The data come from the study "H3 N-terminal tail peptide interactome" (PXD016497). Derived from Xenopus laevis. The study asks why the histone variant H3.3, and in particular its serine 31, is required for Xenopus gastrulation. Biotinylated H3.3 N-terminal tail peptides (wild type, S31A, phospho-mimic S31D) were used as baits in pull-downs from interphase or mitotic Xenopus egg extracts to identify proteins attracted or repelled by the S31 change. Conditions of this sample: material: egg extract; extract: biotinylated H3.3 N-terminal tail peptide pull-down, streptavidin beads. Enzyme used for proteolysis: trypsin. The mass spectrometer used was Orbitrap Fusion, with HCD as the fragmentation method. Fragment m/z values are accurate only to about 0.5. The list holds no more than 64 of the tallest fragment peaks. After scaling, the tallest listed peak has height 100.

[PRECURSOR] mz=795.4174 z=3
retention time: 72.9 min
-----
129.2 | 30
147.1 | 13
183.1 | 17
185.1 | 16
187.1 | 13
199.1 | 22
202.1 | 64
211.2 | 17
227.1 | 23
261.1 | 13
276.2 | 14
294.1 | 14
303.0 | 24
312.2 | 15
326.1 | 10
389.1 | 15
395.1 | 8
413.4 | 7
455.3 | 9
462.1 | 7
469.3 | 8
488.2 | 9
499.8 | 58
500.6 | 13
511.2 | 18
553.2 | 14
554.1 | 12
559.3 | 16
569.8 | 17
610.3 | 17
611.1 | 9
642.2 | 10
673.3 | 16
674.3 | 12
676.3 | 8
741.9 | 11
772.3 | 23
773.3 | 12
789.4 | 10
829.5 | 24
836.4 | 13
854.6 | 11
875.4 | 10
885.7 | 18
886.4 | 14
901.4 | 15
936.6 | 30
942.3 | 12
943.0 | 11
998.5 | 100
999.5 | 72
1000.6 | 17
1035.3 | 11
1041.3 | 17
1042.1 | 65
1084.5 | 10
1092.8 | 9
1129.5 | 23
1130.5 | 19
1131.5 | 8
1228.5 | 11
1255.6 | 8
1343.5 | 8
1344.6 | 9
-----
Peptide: SNTPITLEGKDVMPEVNAVLEK, 99%
Chemical formula: C103H174N26O36S | Calculated mass: 2383.2305 Da | Error: -0.0 ppm | Intensity explained: 52% | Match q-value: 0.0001 | From protein: Glucose-6-phosphate isomerase (gpi.L, A0A1L8GL32) | Position in protein: 106-127 | Order not fixed by the main ion series: S1-N2, P4-I5, T6-L7, E8-K10
Annotation: 147.1: y1, 202.1: b2, 276.2: y2, 303.0: b3, 389.1: y3, 488.2: y4, 499.8: y9^2+, 559.3: y5, 569.8: b11-H2O^2+, 673.3: y6, 772.3: y7, 773.3: y7 isotope, 789.4: parent-H2O^3+, 829.5: y15^2+, 901.4: y8, 936.6: y17^2+, 998.5: y9, 999.5: y9 isotope, 1041.3: b10 or y19^2+, 1129.5: y10, 1130.5: y10 isotope, 1228.5: y11, 1255.6: b12, 1343.5: y12